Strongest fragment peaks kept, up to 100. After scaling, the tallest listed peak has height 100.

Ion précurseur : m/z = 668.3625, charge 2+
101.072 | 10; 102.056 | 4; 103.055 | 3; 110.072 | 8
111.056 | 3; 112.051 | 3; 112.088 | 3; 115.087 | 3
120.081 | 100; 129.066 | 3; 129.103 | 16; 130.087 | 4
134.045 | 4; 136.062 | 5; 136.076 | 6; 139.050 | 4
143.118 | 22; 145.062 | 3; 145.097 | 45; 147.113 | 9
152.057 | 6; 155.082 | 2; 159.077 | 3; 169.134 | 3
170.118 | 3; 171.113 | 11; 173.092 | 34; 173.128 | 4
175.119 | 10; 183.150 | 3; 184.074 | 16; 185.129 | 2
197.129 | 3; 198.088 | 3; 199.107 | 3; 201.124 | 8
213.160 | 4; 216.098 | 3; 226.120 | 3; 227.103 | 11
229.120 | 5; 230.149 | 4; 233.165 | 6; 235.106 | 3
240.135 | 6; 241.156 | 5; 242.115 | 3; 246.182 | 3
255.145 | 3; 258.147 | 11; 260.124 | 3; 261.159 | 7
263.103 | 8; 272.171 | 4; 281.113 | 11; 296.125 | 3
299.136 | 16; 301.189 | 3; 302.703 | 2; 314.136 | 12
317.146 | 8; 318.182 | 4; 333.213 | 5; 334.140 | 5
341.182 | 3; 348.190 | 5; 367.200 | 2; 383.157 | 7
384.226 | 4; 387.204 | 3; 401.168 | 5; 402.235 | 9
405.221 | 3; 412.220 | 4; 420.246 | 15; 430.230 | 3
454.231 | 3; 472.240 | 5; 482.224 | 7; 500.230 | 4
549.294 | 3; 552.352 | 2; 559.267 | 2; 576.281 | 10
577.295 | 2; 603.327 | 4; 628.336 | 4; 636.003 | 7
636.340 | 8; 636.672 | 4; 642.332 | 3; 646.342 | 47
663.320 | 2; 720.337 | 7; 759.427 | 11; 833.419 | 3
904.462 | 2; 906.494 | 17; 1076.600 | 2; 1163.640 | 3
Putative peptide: TASGIFLPESSVK, firm
PTMs: none | Calculated mass: 1334.7082 Da | Precursor error: +1.7 ppm | Matched intensity: 64% | Cleavages seen: 11 of 12 | Organism: Neurospora crassa | Precursor neutral mass: 1334.710 Da
Peak annotations:
imm. E: 102.056
imm. F: 120.081
y1-H2O: 129.103
y1-NH3: 130.087
int GI-CO: 143.118
int SG: 145.062
a2: 145.097
y1: 147.113
b2-H2O: 155.082
int AS: 159.077
int GI: 171.113
b2: 173.092
int ASG-H2O: 198.088
int PE-CO: 199.107
int ASG: 216.098
int PE: 227.103
int IF-CO: 233.165
int SGI-H2O: 240.135
b3-H2O: 242.115
y2: 246.182
int SGI: 258.147
b3: 260.124
int IF: 261.159
int PES-H2O: 296.125
b4-H2O: 299.136
int PES: 314.136
b4: 317.146
int GIF: 318.182
y3: 333.213
int PESS: 401.168
y4-H2O: 402.235
b5-H2O: 412.220
y4: 420.246
b5: 430.230
y5: 549.294
b6: 577.295
y6-H2O: 628.336
y6: 646.342
y7: 759.427
y8: 906.494
y10: 1076.600
y11: 1163.640

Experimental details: This one is from Neurospora crassa. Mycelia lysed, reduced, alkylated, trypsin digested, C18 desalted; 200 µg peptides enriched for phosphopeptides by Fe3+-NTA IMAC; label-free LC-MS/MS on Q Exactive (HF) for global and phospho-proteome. Recorded for this sample: strain: FGSC 2489; genotype: wild type; medium: Vogel's salts, pre-grown on 2% sucrose; treatment: glucomannodextrins; dose: 2 mM; time: 2 minute; extract: IMAC phosphopeptide enrichment. Proteins were subjected to digestion with trypsin.